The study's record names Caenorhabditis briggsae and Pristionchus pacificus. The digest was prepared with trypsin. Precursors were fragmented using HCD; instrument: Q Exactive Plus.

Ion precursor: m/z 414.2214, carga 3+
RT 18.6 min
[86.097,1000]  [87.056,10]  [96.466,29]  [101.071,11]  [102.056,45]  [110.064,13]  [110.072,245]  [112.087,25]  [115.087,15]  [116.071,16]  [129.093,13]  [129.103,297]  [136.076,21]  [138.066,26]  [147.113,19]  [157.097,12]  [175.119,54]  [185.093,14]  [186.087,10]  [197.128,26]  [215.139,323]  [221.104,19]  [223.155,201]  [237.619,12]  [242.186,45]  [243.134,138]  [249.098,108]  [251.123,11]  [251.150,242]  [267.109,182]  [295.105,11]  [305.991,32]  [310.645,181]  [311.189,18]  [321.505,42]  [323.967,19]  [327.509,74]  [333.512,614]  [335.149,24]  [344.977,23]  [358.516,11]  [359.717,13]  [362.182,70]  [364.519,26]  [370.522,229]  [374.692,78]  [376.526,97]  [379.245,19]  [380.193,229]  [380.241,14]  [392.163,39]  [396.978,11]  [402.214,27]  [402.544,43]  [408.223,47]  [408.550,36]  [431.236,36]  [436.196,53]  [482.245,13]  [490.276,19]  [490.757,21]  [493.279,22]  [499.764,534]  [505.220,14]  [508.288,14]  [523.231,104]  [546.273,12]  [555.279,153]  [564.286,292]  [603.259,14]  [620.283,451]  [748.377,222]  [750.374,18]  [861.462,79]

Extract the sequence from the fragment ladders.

The uncharged mass of the precursor at m/z 414.2214 (3+) is 1239.642 Da.

y series read C-terminus first; origin at water plus a proton (19.018):
y1 175.119: +156.101 = R
y2 335.149: +160.030 = C(+57.02)
y3 436.196: +101.047 = T
y4 523.231: +87.035 = S
y5 620.283: +97.052 = P
y6 748.377: +128.094 = K
y7 861.462: +113.085 = L/I
Delta (MH+ - last y): 379.19 = an unresolved gap

The b series goes from the N-terminus, and its starting value is a proton (1.007):
b2 243.134: +242.127 = possibly E + L/I, or K + N
b3 380.193: +137.059 = H
b4 493.279: +113.086 = L/I

The steps fix [gap 242.127]HLKPSTC[+57.0215]R, where a mass stands for residues that they leave open. I and L are not distinguished.

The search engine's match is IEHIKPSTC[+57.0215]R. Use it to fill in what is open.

242.127: IE, 242.127 by calculation
Total: 1239.639 Da calculated, 1239.642 Da from the precursor.

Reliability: 0.99
Ions assigned: 175.119: y1; 335.149: y2; 436.196: y3; 523.231: y4; 620.283: y5; 310.645: y5^2+; 748.377: y6; 374.692: y6^2+; 861.462: y7; 431.236: y7^2+; 499.764: y8^2+; 333.512: y8^3+; 564.286: y9^2+; 376.526: y9^3+; 243.134: b2; 380.193: b3; 493.279: b4; 311.189: b5^2+; 359.717: b6^2+; 505.220: y4-18; 603.259: y5-17; 490.757: y8-18^2+; 555.279: y9-18^2+; 362.182: b3-18; 215.139: a2; 408.550: prec-17^3+; 157.097: internal PS-28; 185.093: internal PS; 223.155: internal HI-28; 242.186: internal IK; 249.098: internal EH-18; 251.150: internal HI; 267.109: internal EH; 379.245: internal HIK; 508.288: internal EHIK; 86.097: immonium L/I; 102.056: immonium E; 110.072: immonium H; 112.087: immonium R-17